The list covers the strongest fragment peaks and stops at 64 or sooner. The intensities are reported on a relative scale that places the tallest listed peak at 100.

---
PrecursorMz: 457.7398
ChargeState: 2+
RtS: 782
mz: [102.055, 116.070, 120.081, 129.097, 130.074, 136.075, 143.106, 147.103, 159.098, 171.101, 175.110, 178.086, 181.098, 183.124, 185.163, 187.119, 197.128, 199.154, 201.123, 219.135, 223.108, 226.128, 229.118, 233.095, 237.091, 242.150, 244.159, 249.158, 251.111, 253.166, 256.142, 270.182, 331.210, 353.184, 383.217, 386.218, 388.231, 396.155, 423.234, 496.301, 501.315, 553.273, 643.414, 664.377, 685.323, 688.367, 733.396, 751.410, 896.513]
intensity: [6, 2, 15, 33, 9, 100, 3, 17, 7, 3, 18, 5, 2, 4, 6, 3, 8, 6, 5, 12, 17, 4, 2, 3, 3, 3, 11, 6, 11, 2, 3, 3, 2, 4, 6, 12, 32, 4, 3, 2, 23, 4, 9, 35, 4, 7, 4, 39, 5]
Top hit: YSYIGGVR (prob. 99%)
Precursor mass error: -0.8 ppm; Matched intensity: 49%; Measured neutral mass: 913.465 Da; Residues the ladder does not order: G6-R8
Fragment annotation:
- immonium Y, 136.075
- a2+, 223.108
- b2-H2O+, 233.095
- y3+, 331.210
- y4+, 388.231
- b3-H2O+, 396.155
- y5+, 501.315
- y6+, 664.377
- y7-H2O+, 733.396
- y7+, 751.410

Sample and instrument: The enzyme used for digestion was trypsin.